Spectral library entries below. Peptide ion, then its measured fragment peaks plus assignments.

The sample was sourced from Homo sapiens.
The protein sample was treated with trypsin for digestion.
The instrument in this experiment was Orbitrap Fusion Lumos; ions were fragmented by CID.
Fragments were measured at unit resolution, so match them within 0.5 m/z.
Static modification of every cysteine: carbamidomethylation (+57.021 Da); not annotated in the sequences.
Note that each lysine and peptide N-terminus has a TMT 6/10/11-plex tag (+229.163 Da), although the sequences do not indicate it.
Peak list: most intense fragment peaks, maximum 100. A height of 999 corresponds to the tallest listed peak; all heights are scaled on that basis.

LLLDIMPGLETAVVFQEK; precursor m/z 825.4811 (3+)
375.24 24
376.30 137 y1
397.27 33
480.24 46
487.39 27 y2-H2O
504.36 24
505.37 249 y2
506.30 16 y2 iso1
528.31 16
542.11 20
569.30 26 b3
589.38 15
591.73 24
598.48 31 b9^2
616.37 17
627.22 15
633.41 209 y3
634.42 33 y3 iso1
662.85 46
668.47 27
675.54 27
684.49 15 b4
703.79 25
704.55 154 b11-H2O^2
712.40 21
713.51 72 b11^2
740.05 999 b12-H2O^2
741.18 28
745.58 19
746.83 18
748.18 20
749.04 184 b12^2
749.97 23
751.72 22
762.61 29
763.56 42
765.01 55
767.50 26
768.68 15
774.03 81 y12^2
775.47 17
779.60 32 b5-H2O
780.46 414 y4
781.52 85 y4 iso1
786.32 31
787.78 18
789.65 40
796.74 20
797.73 90
798.68 567 b13^2
800.37 15
804.04 25
806.41 25
807.47 40
808.47 41
810.98 18
813.81 34
816.41 48
838.83 20
848.11 550 b14^2
849.30 17
861.57 15
862.45 16
878.58 16
879.56 237 y5
880.58 50 y5 iso1
890.16 21
891.65 15
895.11 25
909.66 15
915.67 23
921.66 217 b15^2
928.57 317 b6
929.60 64 b6 iso1
966.13 16
969.70 19
976.41 19
978.60 97 y6
979.55 43 y6 iso1
985.38 16
1016.44 18
1020.94 23
1042.36 27
1043.66 28
1050.17 402 b17^2
1051.28 34
1059.27 22
1067.44 18
1070.38 18
1126.93 17
1150.41 32
1158.81 24
1159.67 17
1160.62 23
1171.61 24
1195.69 36 b9
1324.77 28 b10
1496.77 25 b12
1595.93 42 b13
1694.96 20
Estimated probability: 0.99

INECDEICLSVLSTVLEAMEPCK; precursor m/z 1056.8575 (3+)
376.46 53 y1
632.43 43
633.43 837 y3
634.39 160 y3 iso1
647.99 43
723.16 40
744.49 57 y4-H2O
762.49 309 y4
763.54 96 y4 iso1
773.17 98 b11-H2O^2
829.95 31
838.39 109 b12^2
839.04 87
839.72 30
861.37 53 b5
873.39 30
874.48 48
875.55 34
878.97 68
882.55 70
893.49 227 y5
894.49 117 y5 iso1
895.49 47
907.85 45
914.57 86
923.71 59
945.71 40
957.09 119
964.47 111 y6
973.19 999 b15-H2O^2
974.06 166
982.19 122 b15^2
982.98 33
1007.26 54
1023.99 89
1026.73 47
1028.27 51
1030.44 52
1031.92 75
1033.17 37
1036.63 35
1038.65 239 b16^2
1039.41 63
1040.92 31
1044.88 50
1093.56 41 y7
1094.79 65
1103.31 554 b17^2
1104.00 88
1104.63 39
1110.56 43
1129.19 32
1138.80 956 b18^2
1139.70 265
1143.87 62
1160.52 34
1161.80 43
1162.91 38
1172.97 45
1188.48 32
1196.56 44
1201.09 77
1204.37 341 b19^2
1205.05 75
1206.48 77
1207.48 68
1215.96 41
1217.62 34
1231.67 33
1235.80 31
1237.47 38
1240.96 34
1253.14 33
1254.50 33
1259.82 63
1264.19 70
1264.93 31
1268.73 222 b20^2
1269.44 78
1278.01 61
1282.01 51
1285.43 51
1286.76 37
1289.24 45
1302.63 67
1305.82 30 y9
1312.61 30
1323.42 71
1344.88 30
1376.57 110 b9
1377.56 57 b9 iso1
1397.90 43
1432.82 42
1433.91 48
1463.68 39 b10
1562.79 75 b11
1563.78 43 b11 iso1
1675.79 71 b12
1676.77 70 b12 iso1
1962.88 31 b15
Estimated probability: 0.99